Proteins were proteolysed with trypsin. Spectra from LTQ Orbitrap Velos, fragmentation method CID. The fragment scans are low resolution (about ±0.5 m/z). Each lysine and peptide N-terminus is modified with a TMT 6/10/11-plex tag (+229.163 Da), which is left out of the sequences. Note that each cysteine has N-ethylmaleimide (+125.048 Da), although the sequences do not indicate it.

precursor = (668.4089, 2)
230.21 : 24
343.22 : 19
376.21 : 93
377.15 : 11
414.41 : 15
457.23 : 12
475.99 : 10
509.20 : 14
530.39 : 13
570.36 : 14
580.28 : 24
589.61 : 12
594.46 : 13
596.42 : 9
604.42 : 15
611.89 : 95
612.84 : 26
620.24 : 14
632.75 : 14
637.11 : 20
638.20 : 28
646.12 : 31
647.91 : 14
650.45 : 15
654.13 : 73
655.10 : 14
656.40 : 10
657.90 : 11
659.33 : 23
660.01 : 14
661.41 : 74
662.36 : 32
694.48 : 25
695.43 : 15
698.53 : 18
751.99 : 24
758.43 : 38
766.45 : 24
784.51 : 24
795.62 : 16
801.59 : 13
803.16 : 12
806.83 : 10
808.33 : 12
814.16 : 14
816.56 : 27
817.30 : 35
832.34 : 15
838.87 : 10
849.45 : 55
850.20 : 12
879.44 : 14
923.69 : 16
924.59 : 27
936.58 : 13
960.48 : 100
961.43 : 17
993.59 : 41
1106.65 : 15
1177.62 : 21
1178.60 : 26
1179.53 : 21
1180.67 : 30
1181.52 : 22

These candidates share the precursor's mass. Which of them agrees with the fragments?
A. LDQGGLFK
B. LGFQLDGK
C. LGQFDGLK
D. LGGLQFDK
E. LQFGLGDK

Answer: D

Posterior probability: 99%
Peak identities:
b1+: 343.22
y1+: 376.21
y1+ isotope: 377.15
b3+: 457.23
b4+: 570.36
y3-H2O+: 620.24
y3+: 638.20
precursor-H2O++: 659.33
b5+: 698.53
y4+: 766.45
y5+: 879.44
y6+: 936.58
b7+: 960.48
b7+ isotope: 961.43
y7+: 993.59